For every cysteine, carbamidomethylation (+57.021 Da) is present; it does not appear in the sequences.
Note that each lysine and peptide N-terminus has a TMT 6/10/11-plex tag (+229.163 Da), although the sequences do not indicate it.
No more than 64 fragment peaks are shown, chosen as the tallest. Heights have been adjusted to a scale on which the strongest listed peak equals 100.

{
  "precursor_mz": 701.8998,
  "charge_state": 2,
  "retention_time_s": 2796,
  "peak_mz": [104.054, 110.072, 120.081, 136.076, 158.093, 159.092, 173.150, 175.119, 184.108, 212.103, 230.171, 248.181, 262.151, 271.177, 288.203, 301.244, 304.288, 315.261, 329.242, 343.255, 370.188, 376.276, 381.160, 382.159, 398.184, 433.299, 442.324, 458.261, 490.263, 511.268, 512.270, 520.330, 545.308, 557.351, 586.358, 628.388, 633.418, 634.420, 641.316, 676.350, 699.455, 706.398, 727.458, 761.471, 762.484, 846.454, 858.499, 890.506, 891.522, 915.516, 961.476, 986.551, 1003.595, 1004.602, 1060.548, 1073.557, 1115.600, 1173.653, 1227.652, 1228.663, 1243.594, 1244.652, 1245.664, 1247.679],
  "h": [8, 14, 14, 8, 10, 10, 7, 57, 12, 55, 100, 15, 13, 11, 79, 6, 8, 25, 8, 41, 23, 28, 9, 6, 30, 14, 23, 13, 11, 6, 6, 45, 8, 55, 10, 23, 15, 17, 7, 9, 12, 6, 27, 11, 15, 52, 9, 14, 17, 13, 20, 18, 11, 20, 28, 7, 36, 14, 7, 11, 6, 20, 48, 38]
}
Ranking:
#1 LVDAVMGAEIR, high
Elemental formula: C58[13C]4H108N15[15N]O18S
Monoisotopic mass: 1401.7853 Da
Precursor error: -0.2 ppm
Matched intensity: 49%
Taxon: Rattus norvegicus
Annotated peaks:
- y1, 175.119
- y2, 288.203
- y5, 545.308
- y6, 676.350
- y8, 846.454
- y9, 961.476
- y10, 1060.548
- b1, 343.255
- b2, 442.324
- b3, 557.351
- b4, 628.388
- b5, 727.458
- b6, 858.499
- b7, 915.516
- b8, 986.551
- b9, 1115.600
- y1-NH3, 158.093
- y2-NH3, 271.177
- a1, 315.261
- Imm-M, 104.054
- tag ion, 230.171

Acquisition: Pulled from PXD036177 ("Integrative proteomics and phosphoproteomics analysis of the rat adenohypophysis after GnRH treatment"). Species: Rattus norvegicus. The sample: material: adenohypophysis; multiplexed conditions: negative control and GnRH (gonadorelin) treated. Proteins were subjected to digestion with trypsin. Fragment spectra were generated by HCD and measured on Q Exactive HF.